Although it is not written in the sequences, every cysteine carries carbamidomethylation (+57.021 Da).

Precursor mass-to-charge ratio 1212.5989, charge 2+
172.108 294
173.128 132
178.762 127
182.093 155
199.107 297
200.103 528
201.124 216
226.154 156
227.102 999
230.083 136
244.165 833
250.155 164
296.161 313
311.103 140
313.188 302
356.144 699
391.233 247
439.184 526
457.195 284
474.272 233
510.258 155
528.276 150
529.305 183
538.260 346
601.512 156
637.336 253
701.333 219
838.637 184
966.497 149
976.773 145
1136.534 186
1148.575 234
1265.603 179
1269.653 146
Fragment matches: 244.165 is y(2), 391.233 is y(3), 538.260 is y(4), 701.333 is y(5), 200.103 is b(2), 313.188 is b(3), 226.154 is y(2)-H2O, 474.272 is y(4)-CH4SO, 637.336 is y(5)-CH4SO, 1265.603 is y(11)-CH4SO, 182.093 is b(2)-H2O, 296.161 is b(3)-NH3, 172.108 is a(2), 356.144 is int PEE, 457.195 is int PEET
Proposed peptide: QALPEETVQVEGDDVIYM(+15.99)FPK
Estimated probability: 90%
Monoisotopic mass: 2423.1566 Da
Precursor error: +11.0 ppm
Explained intensity: 53%
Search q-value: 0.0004
From protein: Flagellar radial spoke protein 1 (RSP1, Q27YU0)
Organism: Chlamydomonas reinhardtii
Precursor neutral mass: 2423.183 Da
Residues whose order the peaks leave open: Q1-A2, P4-I16, P20-K21

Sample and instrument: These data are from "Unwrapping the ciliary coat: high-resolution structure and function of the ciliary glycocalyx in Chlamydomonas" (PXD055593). Species sampled: Chlamydomonas reinhardtii. Conditions of this sample: strain: M32; genotype: wild type; material: isolated cilia. Protease for the digest: trypsin. Data were collected with HCD fragmentation on Q Exactive HF.